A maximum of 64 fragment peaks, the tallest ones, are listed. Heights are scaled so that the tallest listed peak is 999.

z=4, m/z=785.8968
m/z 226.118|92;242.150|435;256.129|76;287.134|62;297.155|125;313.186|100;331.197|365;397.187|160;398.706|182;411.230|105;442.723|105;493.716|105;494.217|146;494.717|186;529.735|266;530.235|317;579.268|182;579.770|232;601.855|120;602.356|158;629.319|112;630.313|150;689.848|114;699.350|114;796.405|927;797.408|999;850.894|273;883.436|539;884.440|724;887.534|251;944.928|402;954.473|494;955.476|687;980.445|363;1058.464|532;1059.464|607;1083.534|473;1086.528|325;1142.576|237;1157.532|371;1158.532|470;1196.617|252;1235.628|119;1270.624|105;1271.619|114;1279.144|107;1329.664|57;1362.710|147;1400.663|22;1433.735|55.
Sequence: GIASGPTSSVLGAHTENQASSDSVLSDKLPSK
Estimated probability: 0.90
Theoretical neutral mass: 3139.5633 Da; Error: -1.7 ppm; Cleavages seen: 8 of 31; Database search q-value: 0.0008; Protein: Round spermatid basic protein 1-like (Rsbn1l, D3Z0K6); Species: Mus musculus; Precursor neutral mass: 3139.558 Da
Assigned peaks:
mz,ion
242.150,b3
313.186,y3-H2O
331.197,y3
1142.576,y22²⁺
1235.628,b14
1270.624,y25-NH3²⁺
1279.144,y25²⁺
1329.664,y26²⁺
1362.710,y13
1433.735,y14

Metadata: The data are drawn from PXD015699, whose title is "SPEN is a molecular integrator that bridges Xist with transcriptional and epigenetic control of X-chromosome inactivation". Species of origin: Mus musculus. Recorded for this sample: material: nuclear extract; extract: GFP-trap immunoprecipitate. Digestion enzyme: trypsin. Instrument: Q Exactive HF-X (fragmentation by HCD).